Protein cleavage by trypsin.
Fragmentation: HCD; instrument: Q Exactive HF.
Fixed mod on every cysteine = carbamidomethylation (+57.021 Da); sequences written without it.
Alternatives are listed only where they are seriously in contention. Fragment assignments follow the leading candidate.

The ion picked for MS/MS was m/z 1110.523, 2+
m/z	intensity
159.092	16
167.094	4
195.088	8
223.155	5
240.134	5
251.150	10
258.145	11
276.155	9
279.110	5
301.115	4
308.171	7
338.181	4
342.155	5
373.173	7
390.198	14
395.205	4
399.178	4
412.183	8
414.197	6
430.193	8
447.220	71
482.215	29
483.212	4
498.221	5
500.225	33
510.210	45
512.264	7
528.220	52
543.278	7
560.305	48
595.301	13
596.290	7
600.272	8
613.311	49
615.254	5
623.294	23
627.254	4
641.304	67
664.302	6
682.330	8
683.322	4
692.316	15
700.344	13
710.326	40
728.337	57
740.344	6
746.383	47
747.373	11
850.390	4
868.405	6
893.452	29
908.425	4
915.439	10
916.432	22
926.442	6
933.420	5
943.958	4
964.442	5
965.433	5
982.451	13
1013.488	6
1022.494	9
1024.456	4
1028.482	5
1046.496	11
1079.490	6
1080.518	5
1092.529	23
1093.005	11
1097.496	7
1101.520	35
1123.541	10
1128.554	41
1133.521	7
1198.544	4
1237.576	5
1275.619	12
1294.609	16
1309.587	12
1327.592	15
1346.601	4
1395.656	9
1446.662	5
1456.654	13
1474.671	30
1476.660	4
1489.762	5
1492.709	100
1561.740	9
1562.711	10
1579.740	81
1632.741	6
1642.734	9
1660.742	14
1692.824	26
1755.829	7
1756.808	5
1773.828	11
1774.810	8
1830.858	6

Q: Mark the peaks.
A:
ion	m/z
y2 +EK	276.16
y3 +N	390.20
y4 +G	447.22
y5 +L	560.31
y6 +W	746.38
y7 +F	893.45
y8 +E	1022.49
y9 +T	1123.54
y10 +N	1237.58
y11 +G	1294.61
y12 +T	1395.66
y13 +P	1492.71
y14 +S	1579.74
y15 +L	1692.82
y16 2+ +H	915.44
y17 2+ +G	943.96
b5	528.22
b6 +L	641.30
b7 +S	728.34
b9 +PT	926.44
b11 +GN	1097.50
b12 +T	1198.54
b13 +E	1327.59
b13 2+	664.30
b14 +F	1474.67
b15 +W	1660.74
b16 +L	1773.83
b17 +G	1830.86
y2-H2O	258.15
y3-NH3	373.17
y4-NH3	430.19
y5-NH3	543.28
y14-H2O	1561.74
y14-NH3	1562.71
b5-H2O	510.21
b6-H2O	623.29
b7-H2O	710.33
b9-H2O	908.43
b11-H2O	1079.49
b13-H2O	1309.59
b14-H2O	1456.65
b15-H2O	1642.73
b16-H2O	1755.83
b16-NH3	1756.81
b18-NH3 2+	964.44
a5	500.23
a6	613.31
a7	700.34
a14	1446.66
a15	1632.74
prec-H2O 2+	1101.52
internal GH-CO	167.09
internal GH	195.09
internal HL-CO	223.16
internal HL	251.15
internal GNE	301.12
internal GHL	308.17
internal HLS	338.18
internal FGH	342.16
internal GHLS	395.21
internal GFGH	399.18
internal LGNE	414.20
imm W	159.09

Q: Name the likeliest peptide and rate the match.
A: EGFGHLSPTGNTEFWLGNEK
Match probability: 99%